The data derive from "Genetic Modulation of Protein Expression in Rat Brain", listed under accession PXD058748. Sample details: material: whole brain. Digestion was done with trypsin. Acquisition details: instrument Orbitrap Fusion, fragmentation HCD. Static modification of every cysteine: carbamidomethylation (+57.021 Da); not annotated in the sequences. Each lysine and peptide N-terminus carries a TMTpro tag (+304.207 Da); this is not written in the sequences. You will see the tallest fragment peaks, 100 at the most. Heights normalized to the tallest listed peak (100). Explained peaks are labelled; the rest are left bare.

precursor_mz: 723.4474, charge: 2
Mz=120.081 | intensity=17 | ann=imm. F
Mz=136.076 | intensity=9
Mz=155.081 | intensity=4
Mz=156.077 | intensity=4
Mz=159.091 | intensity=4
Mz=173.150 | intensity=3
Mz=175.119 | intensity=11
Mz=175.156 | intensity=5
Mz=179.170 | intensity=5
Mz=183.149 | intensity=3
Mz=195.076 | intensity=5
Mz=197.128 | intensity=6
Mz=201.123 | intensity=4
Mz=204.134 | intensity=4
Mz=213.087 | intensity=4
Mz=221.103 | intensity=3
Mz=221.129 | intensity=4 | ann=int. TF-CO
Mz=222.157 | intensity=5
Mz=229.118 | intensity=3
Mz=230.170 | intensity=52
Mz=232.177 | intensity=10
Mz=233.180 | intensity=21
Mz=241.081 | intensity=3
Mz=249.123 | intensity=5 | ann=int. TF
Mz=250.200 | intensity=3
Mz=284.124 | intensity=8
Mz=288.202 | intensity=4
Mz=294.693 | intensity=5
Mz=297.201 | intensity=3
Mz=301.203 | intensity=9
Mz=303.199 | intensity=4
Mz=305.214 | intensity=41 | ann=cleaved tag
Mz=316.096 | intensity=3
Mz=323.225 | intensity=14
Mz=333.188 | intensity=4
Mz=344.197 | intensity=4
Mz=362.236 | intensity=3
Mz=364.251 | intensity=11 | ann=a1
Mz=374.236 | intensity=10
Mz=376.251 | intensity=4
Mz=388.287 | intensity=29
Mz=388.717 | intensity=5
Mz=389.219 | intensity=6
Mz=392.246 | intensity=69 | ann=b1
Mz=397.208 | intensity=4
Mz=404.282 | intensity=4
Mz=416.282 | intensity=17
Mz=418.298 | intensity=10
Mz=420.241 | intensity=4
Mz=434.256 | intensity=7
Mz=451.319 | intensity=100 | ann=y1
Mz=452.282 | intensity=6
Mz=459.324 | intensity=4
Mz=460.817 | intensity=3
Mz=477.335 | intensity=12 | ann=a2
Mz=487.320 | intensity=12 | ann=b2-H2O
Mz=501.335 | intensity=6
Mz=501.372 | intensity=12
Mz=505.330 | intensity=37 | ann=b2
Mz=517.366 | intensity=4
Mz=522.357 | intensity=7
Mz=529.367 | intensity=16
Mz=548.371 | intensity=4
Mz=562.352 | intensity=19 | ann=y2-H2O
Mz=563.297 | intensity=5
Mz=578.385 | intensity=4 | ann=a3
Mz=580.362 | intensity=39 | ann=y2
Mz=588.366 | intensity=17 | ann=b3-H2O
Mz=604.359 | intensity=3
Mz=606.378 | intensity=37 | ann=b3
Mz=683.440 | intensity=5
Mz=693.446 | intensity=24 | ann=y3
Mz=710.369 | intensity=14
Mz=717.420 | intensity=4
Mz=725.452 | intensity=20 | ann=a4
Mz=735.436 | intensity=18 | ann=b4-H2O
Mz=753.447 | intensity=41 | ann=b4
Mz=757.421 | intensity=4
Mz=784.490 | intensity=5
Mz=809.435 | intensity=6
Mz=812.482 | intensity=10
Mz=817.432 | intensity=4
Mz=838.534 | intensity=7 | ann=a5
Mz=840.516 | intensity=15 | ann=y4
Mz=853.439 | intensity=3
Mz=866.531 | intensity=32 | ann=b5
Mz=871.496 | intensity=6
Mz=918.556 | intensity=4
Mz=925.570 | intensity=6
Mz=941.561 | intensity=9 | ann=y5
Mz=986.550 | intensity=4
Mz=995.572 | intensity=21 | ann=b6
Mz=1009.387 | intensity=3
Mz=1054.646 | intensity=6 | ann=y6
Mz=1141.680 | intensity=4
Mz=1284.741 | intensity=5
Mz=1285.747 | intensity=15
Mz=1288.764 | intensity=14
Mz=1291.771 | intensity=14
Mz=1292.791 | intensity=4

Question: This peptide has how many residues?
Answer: A total of 7 residues.

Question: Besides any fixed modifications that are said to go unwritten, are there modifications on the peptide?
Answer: No, none.

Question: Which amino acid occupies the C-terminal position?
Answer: The residue is lysine (K).

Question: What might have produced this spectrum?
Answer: SLTFIEK (99%)

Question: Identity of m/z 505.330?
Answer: Peak m/z 505.330 -> b2: the first 2 residues (SL), charge 1+.

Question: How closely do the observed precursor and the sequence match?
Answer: The calculated m/z is 723.4466, so the error is +1.1 ppm.

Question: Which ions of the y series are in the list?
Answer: y1, y2, y3, y4, y5 and y6.